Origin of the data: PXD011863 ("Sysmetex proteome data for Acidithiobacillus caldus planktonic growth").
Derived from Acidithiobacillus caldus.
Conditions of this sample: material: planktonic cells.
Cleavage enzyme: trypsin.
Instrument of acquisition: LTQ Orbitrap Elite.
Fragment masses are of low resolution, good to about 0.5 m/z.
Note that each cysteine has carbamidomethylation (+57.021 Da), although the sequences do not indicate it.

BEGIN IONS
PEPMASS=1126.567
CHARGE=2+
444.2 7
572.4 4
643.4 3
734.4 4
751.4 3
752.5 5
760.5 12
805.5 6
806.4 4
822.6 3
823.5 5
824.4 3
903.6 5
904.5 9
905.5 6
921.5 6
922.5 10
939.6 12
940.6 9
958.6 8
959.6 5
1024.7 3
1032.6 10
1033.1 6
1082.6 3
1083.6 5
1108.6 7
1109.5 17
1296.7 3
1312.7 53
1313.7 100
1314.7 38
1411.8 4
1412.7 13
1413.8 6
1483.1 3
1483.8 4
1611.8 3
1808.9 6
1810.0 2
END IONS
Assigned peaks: 1313.7 [y14+]; 1314.7 [y14+ 13C]; 1412.7 [y15+]; 939.6 [b10+]; 922.5 [b10-NH3+]; 1032.6 [y22++]; 444.2 [y4+]; 921.5 [b10-H2O+]; 1808.9 [b20+]; 1413.8 [y15+ 13C]; 752.5 [b8-NH3+]; 823.5 [b9-NH3+]; 572.4 [y6+]; 1483.8 [y16+]; 1611.8 [y17+]; 822.6 [b9-H2O+]; 751.4 [b8-H2O+]; 824.4 [b9-NH3+ 13C]; 1296.7 [y14-NH3+]; 643.4 [y7+]; 1810.0 [b20+ 13C]
Ranked matches:
1. STPVAANQAVPAN(deam)ATTNAGAPATR 0.70
2. STPVAANQAVPANATTN(deam)AGAPATR 0.05
Same sequence; the site is what is uncertain.